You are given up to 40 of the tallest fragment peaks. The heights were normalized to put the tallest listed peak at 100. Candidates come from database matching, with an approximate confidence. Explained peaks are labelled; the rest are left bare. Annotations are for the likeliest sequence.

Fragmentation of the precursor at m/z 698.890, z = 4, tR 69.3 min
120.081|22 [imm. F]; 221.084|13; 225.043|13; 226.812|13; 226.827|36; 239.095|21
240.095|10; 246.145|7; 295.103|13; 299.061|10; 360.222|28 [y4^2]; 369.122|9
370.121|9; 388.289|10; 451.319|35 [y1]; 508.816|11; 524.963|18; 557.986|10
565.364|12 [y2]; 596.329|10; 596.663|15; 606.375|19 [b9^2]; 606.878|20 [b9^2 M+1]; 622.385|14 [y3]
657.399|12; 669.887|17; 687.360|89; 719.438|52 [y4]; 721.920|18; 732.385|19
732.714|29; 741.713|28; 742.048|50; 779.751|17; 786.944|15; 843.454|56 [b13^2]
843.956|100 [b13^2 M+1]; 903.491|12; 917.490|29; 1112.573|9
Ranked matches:
1. [TMTpro]-RVTPVGTPVTEEDFLQPGNK[TMTpro] [90%]
Modifications: a TMTpro tag on the N-terminus and a TMTpro tag on K20 | Chemical formula: C112[13C]14H204N28[15N]4O38 | Measured neutral mass: 2791.531 Da

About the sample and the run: Enzyme used for proteolysis: trypsin. Mass spectrometer: Orbitrap Fusion Lumos.